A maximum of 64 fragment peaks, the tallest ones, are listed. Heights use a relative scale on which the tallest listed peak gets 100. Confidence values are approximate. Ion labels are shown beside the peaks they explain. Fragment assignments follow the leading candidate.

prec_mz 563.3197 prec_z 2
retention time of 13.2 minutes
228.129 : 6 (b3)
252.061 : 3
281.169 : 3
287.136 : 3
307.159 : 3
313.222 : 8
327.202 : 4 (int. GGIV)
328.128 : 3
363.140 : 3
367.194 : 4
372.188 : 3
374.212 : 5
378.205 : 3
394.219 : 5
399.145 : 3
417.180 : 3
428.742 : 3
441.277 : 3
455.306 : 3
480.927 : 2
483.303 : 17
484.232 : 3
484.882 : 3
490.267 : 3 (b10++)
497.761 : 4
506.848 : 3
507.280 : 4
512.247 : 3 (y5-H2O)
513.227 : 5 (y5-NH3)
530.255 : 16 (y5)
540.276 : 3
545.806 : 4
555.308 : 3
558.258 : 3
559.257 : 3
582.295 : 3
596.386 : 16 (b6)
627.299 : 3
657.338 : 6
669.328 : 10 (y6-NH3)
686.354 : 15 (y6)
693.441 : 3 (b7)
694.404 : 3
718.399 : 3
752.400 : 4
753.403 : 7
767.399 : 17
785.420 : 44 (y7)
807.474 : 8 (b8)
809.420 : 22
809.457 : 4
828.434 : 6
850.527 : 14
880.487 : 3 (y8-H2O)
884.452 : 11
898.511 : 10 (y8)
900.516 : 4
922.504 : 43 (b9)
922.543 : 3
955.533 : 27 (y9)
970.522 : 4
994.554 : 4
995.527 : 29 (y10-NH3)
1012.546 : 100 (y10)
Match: LGGIVRPNDGK [0.99]
PTMs: none; Formula: C48H84N16O15; Precursor error: -4.8 ppm; Explained intensity: 60%; Cleavages seen: 10 of 10; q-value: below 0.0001; Precursor neutral mass: 1124.625 Da; Order not fixed by the main ion series: none

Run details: Enzyme used for proteolysis: trypsin. Spectra were acquired on timsTOF Pro.